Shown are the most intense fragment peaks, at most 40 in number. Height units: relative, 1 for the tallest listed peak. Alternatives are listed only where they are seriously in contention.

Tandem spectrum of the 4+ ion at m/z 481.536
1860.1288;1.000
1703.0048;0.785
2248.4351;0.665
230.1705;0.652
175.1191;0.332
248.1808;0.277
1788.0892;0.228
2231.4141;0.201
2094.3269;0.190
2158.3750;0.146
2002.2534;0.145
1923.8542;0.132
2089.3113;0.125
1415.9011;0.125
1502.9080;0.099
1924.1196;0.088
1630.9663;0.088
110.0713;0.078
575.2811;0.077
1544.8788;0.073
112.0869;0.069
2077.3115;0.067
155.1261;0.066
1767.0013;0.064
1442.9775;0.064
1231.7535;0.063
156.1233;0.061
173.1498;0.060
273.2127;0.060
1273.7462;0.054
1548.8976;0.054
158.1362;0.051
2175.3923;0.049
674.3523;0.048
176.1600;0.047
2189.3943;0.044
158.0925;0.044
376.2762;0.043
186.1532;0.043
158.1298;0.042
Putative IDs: {"(+229.16)-QC(+57.02)GVVK(+229.16)M(+15.99)NK(+229.16)R": "90%"}
Elemental formula: C73[13C]12H150N21[15N]3O21S2
Calculated mass: 1922.1162 Da
Explained intensity: 19%
Protein match: RNA-binding protein EWS (EWSR1, Q01844)
Measured neutral mass: 1922.115 Da
Order not fixed by the main ion series: Q1-G3, V5-K9
Marked peaks:
175.1191: y(1)
575.2811: b(3)
674.3523: b(4)
158.0925: y(1)-NH3
1548.8976: y(9)-NH3
112.0869: immonium R-NH3
230.1705: intact tag

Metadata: Material from Homo sapiens was analysed. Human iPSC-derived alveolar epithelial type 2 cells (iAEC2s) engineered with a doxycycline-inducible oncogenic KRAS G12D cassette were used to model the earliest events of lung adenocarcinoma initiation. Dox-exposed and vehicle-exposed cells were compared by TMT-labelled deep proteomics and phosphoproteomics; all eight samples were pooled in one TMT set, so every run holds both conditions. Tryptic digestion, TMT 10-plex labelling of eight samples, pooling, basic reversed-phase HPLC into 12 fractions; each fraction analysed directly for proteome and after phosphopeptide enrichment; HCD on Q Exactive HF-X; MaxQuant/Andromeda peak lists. Peptides were produced with trypsin as the protease. The peptides were measured on Q Exactive HF-X. Charge deconvolution was applied to those fragments whose charge was readable.